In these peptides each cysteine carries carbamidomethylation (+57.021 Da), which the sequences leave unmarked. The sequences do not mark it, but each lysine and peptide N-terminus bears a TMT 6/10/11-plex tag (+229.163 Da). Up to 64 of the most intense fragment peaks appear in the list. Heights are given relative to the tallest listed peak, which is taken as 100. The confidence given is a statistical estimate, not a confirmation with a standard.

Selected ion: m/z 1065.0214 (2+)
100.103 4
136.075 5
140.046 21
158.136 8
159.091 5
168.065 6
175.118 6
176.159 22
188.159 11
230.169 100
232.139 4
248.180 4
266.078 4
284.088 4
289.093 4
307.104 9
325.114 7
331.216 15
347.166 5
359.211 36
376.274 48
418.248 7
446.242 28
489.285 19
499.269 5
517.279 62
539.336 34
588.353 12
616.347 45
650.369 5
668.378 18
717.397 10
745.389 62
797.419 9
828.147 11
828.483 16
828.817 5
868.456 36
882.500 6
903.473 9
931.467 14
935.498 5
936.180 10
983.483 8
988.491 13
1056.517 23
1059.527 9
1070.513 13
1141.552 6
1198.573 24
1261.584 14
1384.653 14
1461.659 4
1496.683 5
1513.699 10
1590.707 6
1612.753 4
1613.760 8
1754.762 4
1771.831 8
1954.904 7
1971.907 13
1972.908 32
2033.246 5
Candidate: ESAVEWGASDAEEYK
Est. probability: 0.99
Molecular formula: C88[13C]8H143N19[15N]2O33
Monoisotopic mass: 2128.0366 Da
Precursor error: -3.9 ppm
Intensity explained: 72%
Bonds covered: 14 of 14
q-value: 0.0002
Protein match: BOP1 N-terminal domain-containing protein (NEMVEDRAFT_v1g111097, A7SAP6)
Residues: 377-391
Organism: Nematostella vectensis
Measured neutral mass: 2128.028 Da
Residues whose order the peaks leave open: none
Annotated peaks: 230.169 whole tag, 745.389 b5, 517.279 b3, 376.274 y1, 616.347 b4, 359.211 b1, 868.456 y5, 539.336 y2, 446.242 b2, 1198.573 y9, 489.285 a3, 668.378 y3, 331.216 a1, 931.467 b6, 1261.584 b10, 1384.653 y10, 1070.513 y7, 988.491 b7, 588.353 a4, 717.397 a5, 1513.699 y11, 903.473 a6, 797.419 y4, 1059.527 b8, 983.483 y6, 418.248 a2, 1141.552 y8, 1590.707 b13, 499.269 b3-H2O, 650.369 y3-H2O, 136.075 immonium Y, 159.091 immonium W, 1461.659 b12, 1612.753 y12

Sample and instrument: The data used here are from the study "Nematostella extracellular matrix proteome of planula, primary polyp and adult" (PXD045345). Sample: Nematostella vectensis. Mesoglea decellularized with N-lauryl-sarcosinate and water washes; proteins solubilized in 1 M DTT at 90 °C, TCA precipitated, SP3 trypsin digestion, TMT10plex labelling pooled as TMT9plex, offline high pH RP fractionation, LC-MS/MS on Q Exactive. Sample details: material: decellularized mesoglea (extracellular matrix). For digestion, trypsin was used. Acquisition was done on Q Exactive.